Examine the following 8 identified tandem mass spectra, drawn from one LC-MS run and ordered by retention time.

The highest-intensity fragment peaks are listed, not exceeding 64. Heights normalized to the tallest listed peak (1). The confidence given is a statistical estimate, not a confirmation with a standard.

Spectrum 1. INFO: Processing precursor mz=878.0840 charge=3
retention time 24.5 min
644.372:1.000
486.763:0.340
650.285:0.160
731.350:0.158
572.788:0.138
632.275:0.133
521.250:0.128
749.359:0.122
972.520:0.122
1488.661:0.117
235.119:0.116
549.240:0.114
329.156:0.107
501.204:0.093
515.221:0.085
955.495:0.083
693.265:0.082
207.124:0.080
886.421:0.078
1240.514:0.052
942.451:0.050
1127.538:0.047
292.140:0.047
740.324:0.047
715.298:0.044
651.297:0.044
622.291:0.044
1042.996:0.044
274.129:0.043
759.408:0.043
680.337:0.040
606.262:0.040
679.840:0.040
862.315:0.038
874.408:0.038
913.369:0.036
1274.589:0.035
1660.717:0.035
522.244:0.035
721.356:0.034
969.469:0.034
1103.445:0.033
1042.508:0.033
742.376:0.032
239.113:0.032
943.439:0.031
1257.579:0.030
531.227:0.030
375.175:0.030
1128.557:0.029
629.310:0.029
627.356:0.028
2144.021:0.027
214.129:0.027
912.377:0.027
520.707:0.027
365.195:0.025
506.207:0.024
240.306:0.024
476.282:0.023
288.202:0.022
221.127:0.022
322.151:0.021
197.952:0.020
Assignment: AADGPHTVHTTADVDGN(deam)GRDPATSIR
Chance of being right: 0.90
Next best: none
PTMs: deamidation on N17
Mass error: +1.1 ppm
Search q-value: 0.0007
Order taken from the database: A1-H6, T10-D13, V14-D15, G16-N17, G18-R19, P21-A22, T23-S24, I25-R26
Peak assignments: 644.372 (y_6+), 486.763 (y_9++), 650.285 (b_7+), 731.350 (b_8-H2O+), 572.788 (y_11++), 632.275 (b_7-H2O+), 749.359 (b_8+), 972.520 (y_9+), 1488.661 (b_15+), 235.119 (internal-PH), 549.240 (b_6+), 329.156 (internal-N(deam)GR), 955.495 (y_9-NH3+), 207.124 (internal-PH-CO), 886.421 (b_9+), 942.451 (y_18++), 1127.538 (y_11-NH3+), 292.140 (internal-GPH), 622.291 (a_7+), 759.408 (y_7+), 680.337 (y_13++ iso1), 679.840 (y_13++), 1274.589 (b_13+), 1660.717 (b_17+), 969.469 (b_10-H2O+), 1042.508 (y_20++), 742.376 (y_7-NH3+), 239.113 (internal-HT), 531.227 (b_6-H2O+), 627.356 (y_6-NH3+), 214.129 (internal-GR), 476.282 (y_4+), 288.202 (y_2+)

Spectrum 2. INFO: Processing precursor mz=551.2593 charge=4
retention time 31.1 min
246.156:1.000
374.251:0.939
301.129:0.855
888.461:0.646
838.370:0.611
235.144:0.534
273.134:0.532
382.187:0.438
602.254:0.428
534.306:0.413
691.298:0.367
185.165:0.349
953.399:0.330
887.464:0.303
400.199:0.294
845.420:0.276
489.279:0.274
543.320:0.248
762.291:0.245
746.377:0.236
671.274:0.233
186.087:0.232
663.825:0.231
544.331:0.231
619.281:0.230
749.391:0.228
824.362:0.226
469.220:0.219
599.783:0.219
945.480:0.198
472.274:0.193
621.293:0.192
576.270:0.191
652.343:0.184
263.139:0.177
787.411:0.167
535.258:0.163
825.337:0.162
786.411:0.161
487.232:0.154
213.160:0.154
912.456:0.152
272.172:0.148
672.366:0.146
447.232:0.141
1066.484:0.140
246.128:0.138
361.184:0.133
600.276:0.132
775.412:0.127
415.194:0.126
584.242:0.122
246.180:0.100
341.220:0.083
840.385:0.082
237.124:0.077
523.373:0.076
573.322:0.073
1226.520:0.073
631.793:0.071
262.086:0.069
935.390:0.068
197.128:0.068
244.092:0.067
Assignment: HYVSDC(cam)LEERYPYDARK selected as M+1
Chance of being right: 0.99
Next best: none
PTMs: carbamidomethylation on C6
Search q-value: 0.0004
Order taken from the database: H1-Y2, E8-R10, A15-K17
Peak assignments: 374.251 (y_3+), 301.129 (b_2+), 273.134 (a_2+), 382.187 (b_3-H2O+), 602.254 (b_5+), 400.199 (b_3+), 489.279 (y_4+), 762.291 (b_6+), 663.825 (y_10++), 749.391 (y_6+), 469.220 (b_4-H2O+), 652.343 (y_5+), 487.232 (b_4+), 912.456 (y_7+), 415.194 (internal-EER), 584.242 (b_5-H2O+)

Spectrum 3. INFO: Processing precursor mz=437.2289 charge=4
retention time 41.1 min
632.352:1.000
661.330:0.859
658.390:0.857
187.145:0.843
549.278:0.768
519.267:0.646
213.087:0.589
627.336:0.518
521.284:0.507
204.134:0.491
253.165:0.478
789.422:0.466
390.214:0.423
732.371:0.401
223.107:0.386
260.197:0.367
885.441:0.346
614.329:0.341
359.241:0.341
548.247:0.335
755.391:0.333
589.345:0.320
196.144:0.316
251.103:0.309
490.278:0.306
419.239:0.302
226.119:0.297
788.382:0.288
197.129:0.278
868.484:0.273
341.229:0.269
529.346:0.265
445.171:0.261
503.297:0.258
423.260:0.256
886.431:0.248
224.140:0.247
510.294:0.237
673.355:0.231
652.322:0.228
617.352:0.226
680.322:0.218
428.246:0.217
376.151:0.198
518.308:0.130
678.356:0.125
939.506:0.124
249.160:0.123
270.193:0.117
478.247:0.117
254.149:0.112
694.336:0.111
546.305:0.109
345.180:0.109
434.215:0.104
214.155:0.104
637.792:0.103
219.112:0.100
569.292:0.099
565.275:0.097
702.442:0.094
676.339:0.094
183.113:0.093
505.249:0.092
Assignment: ALRFEDKPDYSYLK selected as M+1
Chance of being right: 0.99
Next best: none
PTMs: none
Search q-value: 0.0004
Order taken from the database: A1-R3, F4-E5, L13-K14
Peak assignments: 732.371 (b_6+), 260.197 (y_2+), 885.441 (y_7+), 589.345 (a_5+), 788.382 (y_6+), 341.229 (b_3+), 423.260 (y_3+), 510.294 (y_4+), 673.355 (y_5+), 617.352 (b_5+), 939.506 (b_8-H2O+), 694.336 (y_11-NH3++), 434.215 (y_7-H2O++)

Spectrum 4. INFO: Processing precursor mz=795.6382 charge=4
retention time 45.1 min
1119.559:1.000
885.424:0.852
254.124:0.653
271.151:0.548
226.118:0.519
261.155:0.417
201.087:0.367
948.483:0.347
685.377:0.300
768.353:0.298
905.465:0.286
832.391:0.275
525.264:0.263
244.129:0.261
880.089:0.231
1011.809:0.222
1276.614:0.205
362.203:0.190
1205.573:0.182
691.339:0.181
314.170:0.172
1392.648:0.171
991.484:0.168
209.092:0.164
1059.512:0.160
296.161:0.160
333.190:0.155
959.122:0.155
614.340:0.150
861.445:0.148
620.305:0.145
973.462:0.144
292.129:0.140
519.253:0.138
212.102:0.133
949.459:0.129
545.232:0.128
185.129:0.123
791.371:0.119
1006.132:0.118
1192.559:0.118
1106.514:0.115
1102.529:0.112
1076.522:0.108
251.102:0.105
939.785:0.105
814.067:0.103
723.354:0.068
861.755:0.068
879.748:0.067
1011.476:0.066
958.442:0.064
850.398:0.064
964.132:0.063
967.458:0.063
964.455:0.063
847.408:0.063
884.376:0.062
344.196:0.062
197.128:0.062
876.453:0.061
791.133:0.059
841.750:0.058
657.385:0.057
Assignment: NRPVFAYGVDTGDRDDRTIYQVDYTNK selected as M+1
Chance of being right: 0.90
Next best: none
PTMs: none
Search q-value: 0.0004
Order taken from the database: N1-R2, P3-F5, Y7-G8, V9-D10, T11-D13, R14-D15, D16-D23
Peak assignments: 1119.559 (b_10+), 885.424 (b_23+++), 254.124 (b_2-NH3+), 271.151 (b_2+), 261.155 (y_2+), 685.377 (b_6+), 905.465 (b_8+), 832.391 (b_15++), 525.264 (y_4+), 244.129 (y_2-NH3+), 1011.809 (b_26+++ iso1), 362.203 (y_3+), 1392.648 (b_13+), 614.340 (b_5+), 973.462 (b_25+++), 292.129 (internal-YQ), 1102.529 (b_10-NH3+), 939.785 (b_24+++), 1011.476 (b_26+++), 850.398 (y_7-NH3+), 344.196 (y_3-H2O+), 197.128 (internal-PV), 791.133 (precursor-NH3++++), 657.385 (a_6+)

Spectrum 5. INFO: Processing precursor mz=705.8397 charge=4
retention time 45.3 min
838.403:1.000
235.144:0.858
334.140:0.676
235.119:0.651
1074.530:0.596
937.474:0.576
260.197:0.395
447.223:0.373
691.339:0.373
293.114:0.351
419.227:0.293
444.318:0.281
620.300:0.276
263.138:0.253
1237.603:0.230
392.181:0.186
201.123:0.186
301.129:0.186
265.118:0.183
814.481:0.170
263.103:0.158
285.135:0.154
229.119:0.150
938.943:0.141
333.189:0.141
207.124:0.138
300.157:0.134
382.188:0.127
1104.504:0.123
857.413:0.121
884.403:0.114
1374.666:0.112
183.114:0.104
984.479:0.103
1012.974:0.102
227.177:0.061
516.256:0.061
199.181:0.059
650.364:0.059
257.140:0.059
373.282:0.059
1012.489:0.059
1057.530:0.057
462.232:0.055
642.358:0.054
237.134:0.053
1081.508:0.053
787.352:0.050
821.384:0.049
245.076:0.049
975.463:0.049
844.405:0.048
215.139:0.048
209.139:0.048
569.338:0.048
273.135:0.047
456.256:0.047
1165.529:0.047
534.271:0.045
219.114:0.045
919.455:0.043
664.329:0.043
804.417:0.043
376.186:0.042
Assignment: VYEVAPHFYGPGQHYHVFAGTEASR selected as M+1
Chance of being right: 0.99
Next best: none
PTMs: none
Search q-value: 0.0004
Order taken from the database: V1-Y2, V4-H7, G10-Q13, G20-T21, A23-R25
Peak assignments: 838.403 (y_8+), 235.144 (a_2+), 235.119 (internal-PH), 1074.530 (y_10+), 937.474 (y_9+), 691.339 (y_7+), 293.114 (internal-YE), 620.300 (y_6+), 263.138 (b_2+), 1237.603 (y_11+), 392.181 (b_3+), 201.123 (internal-EV-CO), 301.129 (internal-HY), 265.118 (internal-YE-CO), 285.135 (internal-HF), 229.119 (internal-EV), 938.943 (y_17++), 333.189 (y_3+), 207.124 (internal-PH-CO), 300.157 (internal-EVA), 382.188 (internal-PHF), 857.413 (y_16++), 1374.666 (y_12+), 257.140 (internal-HF-CO), 1012.489 (y_18++), 462.232 (y_4+), 237.134 (internal-HV), 821.384 (y_8-NH3+), 209.139 (internal-HV-CO), 273.135 (y_5-H2O++), 219.114 (internal-FA), 919.455 (y_9-H2O+)

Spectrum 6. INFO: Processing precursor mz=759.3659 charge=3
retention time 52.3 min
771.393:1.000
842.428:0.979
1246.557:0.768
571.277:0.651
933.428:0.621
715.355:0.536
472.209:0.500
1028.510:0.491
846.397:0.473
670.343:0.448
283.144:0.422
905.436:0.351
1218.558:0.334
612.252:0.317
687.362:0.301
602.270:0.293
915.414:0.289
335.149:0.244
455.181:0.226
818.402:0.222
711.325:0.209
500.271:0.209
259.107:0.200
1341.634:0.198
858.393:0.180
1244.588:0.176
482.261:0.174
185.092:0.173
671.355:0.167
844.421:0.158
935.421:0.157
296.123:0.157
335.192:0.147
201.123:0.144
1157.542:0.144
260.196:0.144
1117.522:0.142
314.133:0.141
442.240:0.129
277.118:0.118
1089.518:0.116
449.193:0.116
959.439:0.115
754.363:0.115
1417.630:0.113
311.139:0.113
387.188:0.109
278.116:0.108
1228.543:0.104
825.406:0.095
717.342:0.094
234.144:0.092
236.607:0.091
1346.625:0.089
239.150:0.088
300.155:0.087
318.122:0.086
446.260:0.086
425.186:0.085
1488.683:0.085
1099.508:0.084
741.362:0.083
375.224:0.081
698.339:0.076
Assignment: VRGEC(cam)IMSPSEWATVVHC(cam)R selected as M+2
Chance of being right: 0.90
Next best: none
PTMs: carbamidomethylation on C5 and carbamidomethylation on C18
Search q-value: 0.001
Order taken from the database: V1-E4, C18-R19
Peak assignments: 771.393 (y_6+), 842.428 (y_7+), 1246.557 (b_11+), 571.277 (y_4+), 933.428 (b_8+), 715.355 (b_6+), 472.209 (y_3+), 1028.510 (y_8+), 846.397 (b_7+), 670.343 (y_5+), 905.436 (a_8+), 1218.558 (a_11+), 687.362 (a_6+), 602.270 (b_5+), 915.414 (b_8-H2O+), 335.149 (y_2+), 455.181 (y_3-NH3+), 818.402 (a_7+), 1341.634 (y_11+), 1244.588 (y_10+), 185.092 (internal-SP), 296.123 (internal-PSE-H2O), 201.123 (internal-TV), 1157.542 (y_9+), 1117.522 (b_10+), 314.133 (internal-PSE), 442.240 (b_4+), 1089.518 (a_10+), 754.363 (y_6-NH3+), 1228.543 (b_11-H2O+), 825.406 (y_7-NH3+), 236.607 (y_3++), 239.150 (b_2-NH3+), 318.122 (y_2-NH3+), 1099.508 (b_10-H2O+)

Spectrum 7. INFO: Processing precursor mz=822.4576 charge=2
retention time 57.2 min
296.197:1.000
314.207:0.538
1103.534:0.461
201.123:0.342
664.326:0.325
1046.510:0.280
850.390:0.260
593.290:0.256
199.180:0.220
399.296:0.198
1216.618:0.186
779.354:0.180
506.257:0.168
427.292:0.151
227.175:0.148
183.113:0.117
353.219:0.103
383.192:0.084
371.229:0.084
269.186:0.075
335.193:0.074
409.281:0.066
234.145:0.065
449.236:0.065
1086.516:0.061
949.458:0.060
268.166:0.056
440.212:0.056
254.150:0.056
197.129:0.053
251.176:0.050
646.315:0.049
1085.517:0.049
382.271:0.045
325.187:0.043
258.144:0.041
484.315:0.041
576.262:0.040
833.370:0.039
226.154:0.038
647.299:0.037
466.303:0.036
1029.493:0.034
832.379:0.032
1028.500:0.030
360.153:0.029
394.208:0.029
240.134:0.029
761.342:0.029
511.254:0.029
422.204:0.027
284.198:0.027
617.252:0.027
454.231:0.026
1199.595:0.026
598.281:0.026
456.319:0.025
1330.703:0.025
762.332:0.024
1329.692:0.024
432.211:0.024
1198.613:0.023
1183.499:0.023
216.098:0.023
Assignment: ISLIIGPVADASGNTSK selected as M+1
Chance of being right: 0.99
Next best: none
PTMs: none
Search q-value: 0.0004
Order taken from the database: I1-S2, S16-K17
Peak assignments: 296.197 (b_3-H2O+), 314.207 (b_3+), 1103.534 (y_12+), 201.123 (b_2+), 664.326 (y_7+), 1046.510 (y_11+), 850.390 (y_9+), 593.290 (y_6+), 199.180 (internal-LI-CO), 399.296 (a_4+), 1216.618 (y_13+), 779.354 (y_8+), 506.257 (y_5+), 427.292 (b_4+), 227.175 (internal-LI), 183.113 (b_2-H2O+), 383.192 (internal-PVAD), 335.193 (y_3+), 409.281 (b_4-H2O+), 234.145 (y_2+), 449.236 (y_4+), 1086.516 (y_12-NH3+), 949.458 (y_10+), 268.166 (internal-IGP), 254.150 (internal-GPV), 197.129 (internal-PV), 646.315 (y_7-H2O+), 1085.517 (y_12-H2O+), 325.187 (internal-GPVA), 576.262 (y_6-NH3+), 833.370 (y_9-NH3+), 647.299 (y_7-NH3+), 1029.493 (y_11-NH3+), 832.379 (y_9-H2O+), 1028.500 (y_11-H2O+), 360.153 (internal-SGNT), 761.342 (y_8-H2O+), 284.198 (internal-IIG), 454.231 (internal-PVADA), 1199.595 (y_13-NH3+), 1330.703 (y_14+ iso1), 762.332 (y_8-NH3+), 1329.692 (y_14+), 432.211 (y_4-NH3+), 1198.613 (y_13-H2O+), 216.098 (internal-NT)

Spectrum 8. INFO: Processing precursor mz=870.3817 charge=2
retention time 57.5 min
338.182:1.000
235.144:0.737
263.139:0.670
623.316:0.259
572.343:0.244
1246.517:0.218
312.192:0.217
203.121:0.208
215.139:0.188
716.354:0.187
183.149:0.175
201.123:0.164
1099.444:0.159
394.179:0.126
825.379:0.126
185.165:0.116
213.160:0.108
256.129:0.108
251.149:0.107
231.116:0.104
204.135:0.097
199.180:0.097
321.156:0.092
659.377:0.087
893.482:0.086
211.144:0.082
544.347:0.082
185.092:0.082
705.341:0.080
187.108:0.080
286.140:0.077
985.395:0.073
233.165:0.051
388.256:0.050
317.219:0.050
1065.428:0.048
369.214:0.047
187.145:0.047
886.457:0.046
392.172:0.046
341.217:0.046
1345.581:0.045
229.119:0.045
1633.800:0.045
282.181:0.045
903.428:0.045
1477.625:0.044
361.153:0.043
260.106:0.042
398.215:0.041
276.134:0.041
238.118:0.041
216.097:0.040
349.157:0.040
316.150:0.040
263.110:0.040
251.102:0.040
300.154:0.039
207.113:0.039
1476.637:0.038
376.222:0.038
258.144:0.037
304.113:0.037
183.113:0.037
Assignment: YVMVFNC(cam)SDGLDYR selected as M+1
Chance of being right: 0.99
Next best: none
PTMs: carbamidomethylation on C7
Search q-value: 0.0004
Order taken from the database: Y1-V2, S8-D9, G10-D12, Y13-R14
Peak assignments: 338.182 (y_2+), 235.144 (a_2+), 263.139 (b_2+), 623.316 (y_5+), 1246.517 (y_10+), 203.121 (internal-VM-CO), 201.123 (internal-LD-CO), 1099.444 (y_9+), 394.179 (b_3+), 825.379 (y_7+), 231.116 (internal-VM), 321.156 (y_2-NH3+), 286.140 (internal-DGL), 985.395 (y_8+), 1345.581 (y_11+), 229.119 (internal-LD), 1476.637 (y_12+)

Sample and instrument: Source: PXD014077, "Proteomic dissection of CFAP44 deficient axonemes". Organism of origin: Leishmania mexicana MHOM/GT/2001/U1103. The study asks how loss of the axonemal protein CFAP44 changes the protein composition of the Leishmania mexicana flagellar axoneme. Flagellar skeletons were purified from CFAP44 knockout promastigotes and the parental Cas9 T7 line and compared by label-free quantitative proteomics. The sample: strain: MHOM/GT/2001/U1103 Cas9 T7; material: flagellar skeletons (axonemes) of promastigotes; genotype: parental (Cas9 T7); extract: detergent- and salt-insoluble flagellar skeleton fraction. Peptides were generated by digestion with trypsin. Run on Q Exactive, fragmented with HCD.